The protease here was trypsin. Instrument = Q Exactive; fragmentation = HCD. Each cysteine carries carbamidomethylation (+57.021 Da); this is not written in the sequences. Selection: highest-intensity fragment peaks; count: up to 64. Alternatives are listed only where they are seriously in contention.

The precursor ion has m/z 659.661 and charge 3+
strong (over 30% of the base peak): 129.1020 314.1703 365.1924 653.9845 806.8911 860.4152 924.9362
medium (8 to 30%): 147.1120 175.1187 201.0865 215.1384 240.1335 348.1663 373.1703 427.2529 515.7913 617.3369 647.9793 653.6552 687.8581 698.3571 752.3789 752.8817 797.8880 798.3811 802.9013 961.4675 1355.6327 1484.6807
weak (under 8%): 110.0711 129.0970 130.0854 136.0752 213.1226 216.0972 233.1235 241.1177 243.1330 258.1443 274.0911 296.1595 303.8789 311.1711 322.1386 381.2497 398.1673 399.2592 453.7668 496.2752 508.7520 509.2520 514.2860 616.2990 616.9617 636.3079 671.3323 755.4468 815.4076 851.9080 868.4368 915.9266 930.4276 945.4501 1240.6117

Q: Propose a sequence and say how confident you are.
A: KEDTEKERPVEVGDW(+3.99)R - 90%

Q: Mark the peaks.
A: 175.1187 [y1], 240.1335 [b2-H2O], 241.1177 [b2-NH3], 258.1443 [b2], 348.1663 [y2-NH3], 365.1924 [y2], 373.1703 [b3], 508.7520 [b8++], 509.2520 [b8++ iso1], 616.9617 [y15+++], 636.3079 [y5], 653.6552 [precursor-H2O+++], 653.9845 [precursor-NH3+++], 671.3323 [b11++], 687.8581 [y11++], 752.3789 [y12++], 752.8817 [y12++ iso1], 797.8880 [b14-H2O++], 798.3811 [b14-NH3++], 802.9013 [y13++], 806.8911 [b14++], 851.9080 [y14-NH3++], 915.9266 [y15-H2O++], 924.9362 [y15++], 961.4675 [y8]